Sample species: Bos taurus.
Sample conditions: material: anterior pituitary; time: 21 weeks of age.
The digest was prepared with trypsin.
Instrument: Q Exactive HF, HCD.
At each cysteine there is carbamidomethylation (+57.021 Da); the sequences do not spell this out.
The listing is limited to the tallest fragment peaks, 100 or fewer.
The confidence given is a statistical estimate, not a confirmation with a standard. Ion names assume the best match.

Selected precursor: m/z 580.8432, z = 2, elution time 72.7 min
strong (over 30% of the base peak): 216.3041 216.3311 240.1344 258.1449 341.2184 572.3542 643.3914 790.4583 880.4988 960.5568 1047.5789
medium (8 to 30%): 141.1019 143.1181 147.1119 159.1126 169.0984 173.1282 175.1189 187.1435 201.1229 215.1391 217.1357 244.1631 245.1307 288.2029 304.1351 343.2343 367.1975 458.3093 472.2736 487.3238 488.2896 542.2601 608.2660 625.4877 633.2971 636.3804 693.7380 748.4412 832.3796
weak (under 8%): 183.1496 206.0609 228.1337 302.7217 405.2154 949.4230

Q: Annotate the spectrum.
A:
y1	175.1189
y2	288.2029
y4	458.3093
y5	572.3542
y6	643.3914
y7	790.4583
y9	960.5568
b2	201.1229
b3	258.1449
y9-NH3^2	472.2736
b3-H2O	240.1344
a2	173.1282
SGLF internal	405.2154

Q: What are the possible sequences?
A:
  LSGLFANAVLR [99%]

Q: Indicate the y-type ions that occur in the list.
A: y1, y2, y4, y5, y6, y7 and y9.

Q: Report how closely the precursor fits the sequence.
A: theoretical_mz=580.8429; error=+0.4 ppm.